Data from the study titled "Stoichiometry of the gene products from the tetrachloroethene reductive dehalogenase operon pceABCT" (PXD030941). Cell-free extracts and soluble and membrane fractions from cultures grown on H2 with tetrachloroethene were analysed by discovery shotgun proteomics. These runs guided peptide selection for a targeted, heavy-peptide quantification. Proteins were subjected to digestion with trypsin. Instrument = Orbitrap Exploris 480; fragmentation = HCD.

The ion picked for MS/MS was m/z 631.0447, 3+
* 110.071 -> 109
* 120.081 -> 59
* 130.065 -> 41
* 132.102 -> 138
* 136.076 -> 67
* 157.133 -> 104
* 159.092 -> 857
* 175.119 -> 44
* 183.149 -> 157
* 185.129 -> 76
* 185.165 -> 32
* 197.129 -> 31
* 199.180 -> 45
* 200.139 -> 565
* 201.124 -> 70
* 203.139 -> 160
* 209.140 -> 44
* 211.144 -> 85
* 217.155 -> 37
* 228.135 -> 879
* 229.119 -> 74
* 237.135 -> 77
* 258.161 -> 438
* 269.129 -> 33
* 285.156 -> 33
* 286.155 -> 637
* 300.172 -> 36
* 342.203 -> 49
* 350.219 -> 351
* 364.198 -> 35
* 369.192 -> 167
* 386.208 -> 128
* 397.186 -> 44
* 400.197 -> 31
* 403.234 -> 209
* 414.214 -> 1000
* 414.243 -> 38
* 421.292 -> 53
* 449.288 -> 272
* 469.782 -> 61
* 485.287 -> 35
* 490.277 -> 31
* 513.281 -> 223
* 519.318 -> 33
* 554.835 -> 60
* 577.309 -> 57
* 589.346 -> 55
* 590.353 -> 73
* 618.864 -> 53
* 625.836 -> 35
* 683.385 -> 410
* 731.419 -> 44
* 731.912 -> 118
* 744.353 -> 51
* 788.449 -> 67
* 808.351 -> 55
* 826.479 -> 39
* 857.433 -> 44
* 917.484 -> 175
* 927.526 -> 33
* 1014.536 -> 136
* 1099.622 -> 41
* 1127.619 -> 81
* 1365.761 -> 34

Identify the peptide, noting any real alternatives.
IVHVPVVGHVAAGEPILAI
Conf.: 0.99
Other possibilities: none

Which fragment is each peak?
y1 = 132.102; y2 = 203.139; b3 = 350.219; b4 = 449.288; b9²⁺ = 469.782; b10²⁺ = 519.318; b11²⁺ = 554.835; b12²⁺ = 590.353; b13²⁺ = 618.864; b14 = 1365.761; b14²⁺ = 683.385; b15²⁺ = 731.912; b16²⁺ = 788.449; y2-H2O = 185.129; a2 = 185.165; a4 = 421.292; internal PVVGH = 490.277; internal PVVGHV = 589.346; imm. H = 110.071